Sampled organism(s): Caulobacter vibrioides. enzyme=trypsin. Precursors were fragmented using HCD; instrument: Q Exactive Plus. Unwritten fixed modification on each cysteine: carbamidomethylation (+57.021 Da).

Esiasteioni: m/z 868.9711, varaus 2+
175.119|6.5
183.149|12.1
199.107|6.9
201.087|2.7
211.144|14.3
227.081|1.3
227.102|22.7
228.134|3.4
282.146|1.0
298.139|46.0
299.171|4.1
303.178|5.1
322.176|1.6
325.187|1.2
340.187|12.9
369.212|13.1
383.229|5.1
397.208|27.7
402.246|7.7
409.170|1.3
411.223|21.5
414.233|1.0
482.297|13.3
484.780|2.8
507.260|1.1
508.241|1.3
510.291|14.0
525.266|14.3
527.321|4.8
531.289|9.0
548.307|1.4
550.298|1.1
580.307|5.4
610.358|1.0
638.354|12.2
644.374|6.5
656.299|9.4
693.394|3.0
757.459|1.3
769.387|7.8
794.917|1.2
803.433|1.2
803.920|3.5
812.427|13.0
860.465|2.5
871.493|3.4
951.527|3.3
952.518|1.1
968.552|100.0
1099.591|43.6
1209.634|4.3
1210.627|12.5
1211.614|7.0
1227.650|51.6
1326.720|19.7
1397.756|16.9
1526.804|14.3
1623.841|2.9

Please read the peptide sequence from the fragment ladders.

The 2+ precursor at m/z 868.9711 corresponds to a neutral mass of 1735.928 Da.

From the C-terminus, the y series, with water plus one proton (19.018) as its origin:
y1 175.119: +156.101 = R
y2 303.178: +128.059 = Q
y3 402.246: +99.068 = V
y4 531.289: +129.043 = E
y5 644.374: +113.085 = L/I
y6 757.459: +113.085 = L/I
y7 871.493: +114.034 = N
y8 968.552: +97.059 = P
y9 1099.591: +131.039 = M
y10 1227.650: +128.059 = Q
y11 1326.720: +99.070 = V
y12 1397.756: +71.036 = A
y13 1526.804: +129.048 = E
y14 1623.841: +97.037 = P
Difference between MH+ and the last y ion: 113.09 = L/I

b series, read from the N-terminus, beginning at a proton (1.007):
b2 211.144: +210.137 = a gap that fits L/I + P (order open)
b3 340.187: +129.043 = E
b4 411.223: +71.036 = A
b5 510.291: +99.068 = V
b6 638.354: +128.063 = Q
b7 769.387: +131.033 = M

The peptide assignment is IPEAVQMPNLIEVQR, for which the calculated mass is 1735.929 Da. The steps do not tell L from I, so the letters chosen there are not shown by the ladders.

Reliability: 0.99
What each peak is:
y1	175.12
a2	183.15
internal PE-CO	199.11
internal EA	201.09
b2	211.14
internal PE	227.10
internal VQ	228.13
internal PEA	298.14
internal AVQ	299.17
y2	303.18
b3-H2O	322.18
internal PNL	325.19
b3	340.19
a4	383.23
internal PEAV	397.21
y3	402.25
b4	411.22
a5	482.30
y8 2+	484.78
b5	510.29
internal PEAVQ	525.27
y4	531.29
y9 2+	550.30
a6	610.36
b6	638.35
y5	644.37
y6	757.46
b7	769.39
y14-NH3 2+	803.92
y14 2+	812.43
precursor-NH3 2+	860.47
y7	871.49
y8-NH3	951.53
y8	968.55
y9	1099.59
y10-H2O	1209.63
y10-NH3	1210.63
y10	1227.65
y11	1326.72
y12	1397.76
y13	1526.80
y14	1623.84